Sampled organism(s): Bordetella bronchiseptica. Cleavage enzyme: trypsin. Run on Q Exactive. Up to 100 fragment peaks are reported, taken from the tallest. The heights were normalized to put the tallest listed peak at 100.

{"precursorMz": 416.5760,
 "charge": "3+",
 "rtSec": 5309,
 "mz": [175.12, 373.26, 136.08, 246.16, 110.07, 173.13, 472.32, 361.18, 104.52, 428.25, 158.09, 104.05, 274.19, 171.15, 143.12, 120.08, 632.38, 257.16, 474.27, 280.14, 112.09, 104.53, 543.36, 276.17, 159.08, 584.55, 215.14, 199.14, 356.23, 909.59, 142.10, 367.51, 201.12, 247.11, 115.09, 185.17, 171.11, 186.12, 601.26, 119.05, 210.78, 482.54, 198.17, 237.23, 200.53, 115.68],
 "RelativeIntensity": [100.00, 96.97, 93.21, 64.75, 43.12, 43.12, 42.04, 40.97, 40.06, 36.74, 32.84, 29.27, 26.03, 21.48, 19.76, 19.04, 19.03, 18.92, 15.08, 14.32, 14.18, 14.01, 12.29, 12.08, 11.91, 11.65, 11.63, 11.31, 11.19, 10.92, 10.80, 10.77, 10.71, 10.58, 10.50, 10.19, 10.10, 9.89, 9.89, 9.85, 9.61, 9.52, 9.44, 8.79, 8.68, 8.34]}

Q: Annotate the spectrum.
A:
m/z 175.12: y1 +R
m/z 274.19: y2 +V
m/z 373.26: y3 +V
m/z 472.32: y4 +V
m/z 543.36: y5 +A
m/z 186.12: b2 +KG
m/z 428.25: b4 +EI
m/z 158.09: y1-NH3
m/z 257.16: y2-NH3
m/z 356.23: y3-NH3
m/z 143.12: internal AV-CO
m/z 171.11: internal AV
m/z 171.15: internal VV-CO
m/z 199.14: internal VV
m/z 112.09: imm. R-NH3
m/z 136.08: imm. Y

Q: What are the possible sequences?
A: KGEIYNAVVVR (near certain)

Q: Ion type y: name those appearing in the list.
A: y1, y2, y3, y4 and y5.

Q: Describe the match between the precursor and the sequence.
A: The computed m/z is 416.5751; the error is therefore +2.2 ppm.